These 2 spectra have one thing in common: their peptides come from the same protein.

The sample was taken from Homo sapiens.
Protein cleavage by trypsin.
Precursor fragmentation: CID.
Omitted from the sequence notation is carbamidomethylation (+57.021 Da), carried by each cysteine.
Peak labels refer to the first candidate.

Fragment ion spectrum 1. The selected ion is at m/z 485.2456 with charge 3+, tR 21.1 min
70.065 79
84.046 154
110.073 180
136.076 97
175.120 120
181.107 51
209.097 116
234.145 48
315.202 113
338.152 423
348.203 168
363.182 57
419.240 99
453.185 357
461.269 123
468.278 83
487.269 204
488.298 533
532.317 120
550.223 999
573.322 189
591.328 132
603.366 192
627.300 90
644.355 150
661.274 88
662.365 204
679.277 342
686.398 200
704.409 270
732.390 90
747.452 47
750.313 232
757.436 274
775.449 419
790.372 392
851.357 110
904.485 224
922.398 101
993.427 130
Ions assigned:
ion	m/z
y1	175.120
y2	338.152
y3	453.185
y4	550.223
y5	679.277
y6	750.313
y7	851.357
y8	922.398
y9	993.427
b5	532.317
b6	603.366
b7	704.409
b8	775.449
b9	904.485
y5-H2O	661.274
b7-H2O	686.398
b8-H2O	757.436
a8	747.452
int. PLH	348.203
int. PLHA	419.240
int. PLHAAT	591.328
P immonium	70.065
E-H2O immonium	84.046
H immonium	110.073
Putative peptide: LPLHAATAEPDM(+31.99)R
Certainty: good
Next best: n/a

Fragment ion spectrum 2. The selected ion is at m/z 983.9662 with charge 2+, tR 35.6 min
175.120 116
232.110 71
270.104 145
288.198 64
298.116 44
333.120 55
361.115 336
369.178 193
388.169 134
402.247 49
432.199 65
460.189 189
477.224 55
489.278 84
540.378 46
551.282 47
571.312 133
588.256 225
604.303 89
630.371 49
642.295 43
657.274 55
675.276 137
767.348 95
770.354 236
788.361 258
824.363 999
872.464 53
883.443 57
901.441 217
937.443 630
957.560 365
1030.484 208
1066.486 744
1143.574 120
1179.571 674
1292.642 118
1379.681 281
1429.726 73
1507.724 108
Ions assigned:
ion	m/z
y1	175.120
y2	288.198
y3	402.247
y4	489.278
y5	604.303
y6	767.348
y7	824.363
y8	937.443
y9	1066.486
y10	1179.571
y11	1292.642
y12	1379.681
y13	1507.724
b3	361.115
b4	460.189
b5	588.256
b6	675.276
b7	788.361
b8	901.441
b9	1030.484
b10	1143.574
b6-H2O	657.274
b7-H2O	770.354
b8-H2O	883.443
a3	333.120
Putative peptide: AECVQSLLELGM(+31.99)DSNLR
Certainty: good
Next best: n/a

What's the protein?
Ankyrin repeat domain-containing protein 55 (ANKRD55, Q3KP44).

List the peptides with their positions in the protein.
LPLHAATAEPDMR (129-141), AECVQSLLELGMDSNLR (278-294).

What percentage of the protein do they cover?
Together they cover 30 out of 614 residues (5%).